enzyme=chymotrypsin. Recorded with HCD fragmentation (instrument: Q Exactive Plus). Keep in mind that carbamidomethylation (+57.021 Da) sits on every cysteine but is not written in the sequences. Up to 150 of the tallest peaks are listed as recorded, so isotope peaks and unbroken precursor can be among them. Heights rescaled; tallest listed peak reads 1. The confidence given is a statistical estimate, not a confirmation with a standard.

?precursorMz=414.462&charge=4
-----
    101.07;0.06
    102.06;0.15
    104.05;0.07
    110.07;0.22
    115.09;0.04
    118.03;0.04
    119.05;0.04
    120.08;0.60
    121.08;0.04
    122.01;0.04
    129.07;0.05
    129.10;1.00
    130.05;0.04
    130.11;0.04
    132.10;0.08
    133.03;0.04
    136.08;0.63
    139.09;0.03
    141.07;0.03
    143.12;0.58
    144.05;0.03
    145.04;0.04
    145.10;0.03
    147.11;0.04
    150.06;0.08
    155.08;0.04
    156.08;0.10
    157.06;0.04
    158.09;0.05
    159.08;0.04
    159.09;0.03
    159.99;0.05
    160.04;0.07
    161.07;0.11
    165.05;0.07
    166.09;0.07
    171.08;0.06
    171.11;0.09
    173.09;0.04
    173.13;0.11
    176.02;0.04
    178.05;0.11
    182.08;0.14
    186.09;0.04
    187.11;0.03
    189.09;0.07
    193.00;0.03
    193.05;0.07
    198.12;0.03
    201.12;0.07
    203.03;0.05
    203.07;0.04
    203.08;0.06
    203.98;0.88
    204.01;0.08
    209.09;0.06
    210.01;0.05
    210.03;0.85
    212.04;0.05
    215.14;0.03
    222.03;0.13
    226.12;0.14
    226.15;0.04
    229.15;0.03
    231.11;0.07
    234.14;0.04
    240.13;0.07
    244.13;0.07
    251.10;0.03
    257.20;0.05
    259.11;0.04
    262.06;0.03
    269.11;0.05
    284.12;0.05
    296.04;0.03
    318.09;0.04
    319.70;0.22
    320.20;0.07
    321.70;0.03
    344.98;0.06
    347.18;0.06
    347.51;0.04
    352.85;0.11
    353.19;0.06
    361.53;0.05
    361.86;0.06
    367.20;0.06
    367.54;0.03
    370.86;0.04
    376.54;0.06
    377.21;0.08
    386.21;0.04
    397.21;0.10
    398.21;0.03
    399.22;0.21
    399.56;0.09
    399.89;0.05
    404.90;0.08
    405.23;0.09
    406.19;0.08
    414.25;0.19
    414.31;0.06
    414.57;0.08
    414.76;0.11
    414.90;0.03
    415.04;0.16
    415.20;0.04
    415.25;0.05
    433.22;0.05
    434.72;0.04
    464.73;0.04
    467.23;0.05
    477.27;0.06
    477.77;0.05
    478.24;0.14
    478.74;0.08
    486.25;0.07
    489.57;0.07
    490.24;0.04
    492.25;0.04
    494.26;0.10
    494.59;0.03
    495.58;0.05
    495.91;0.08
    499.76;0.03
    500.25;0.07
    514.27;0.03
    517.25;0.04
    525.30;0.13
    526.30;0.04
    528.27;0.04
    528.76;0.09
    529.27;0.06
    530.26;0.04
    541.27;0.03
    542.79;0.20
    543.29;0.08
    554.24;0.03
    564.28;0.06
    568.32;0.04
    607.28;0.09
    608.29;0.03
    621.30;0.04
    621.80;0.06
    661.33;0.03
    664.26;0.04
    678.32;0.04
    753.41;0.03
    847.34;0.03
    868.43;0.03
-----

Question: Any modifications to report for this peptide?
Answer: No, nothing to report.

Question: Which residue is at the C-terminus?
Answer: Tyrosine, i.e. Y.

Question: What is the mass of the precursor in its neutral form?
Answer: Result 1653.819 Da; calc: (m/z − 1.00728) × 4.

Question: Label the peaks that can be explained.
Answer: 182.08 is y1, 269.11 is y2, 397.21 is y3, 525.30 is y4, 319.70 is y5++, 753.41 is y6, 377.21 is y6++, 434.72 is y7++, 478.24 is y8++, 528.76 is y9++, 564.28 is y10++, 621.30 is y11++, 495.58 is y13+++, 171.11 is b2, 528.27 is b5, 251.10 is y2-H2O, 143.12 is a2, 318.09 is SDD internal, 136.08 is imm Y, 320.20 is y5++ iso1, 398.21 is y3 iso1, 478.74 is y8++ iso1, 495.91 is y13+++ iso1, 526.30 is y4 iso1, 529.27 is y9++ iso1

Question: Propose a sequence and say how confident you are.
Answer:
1. GLDKNATSDDIKKSY: very high, 99%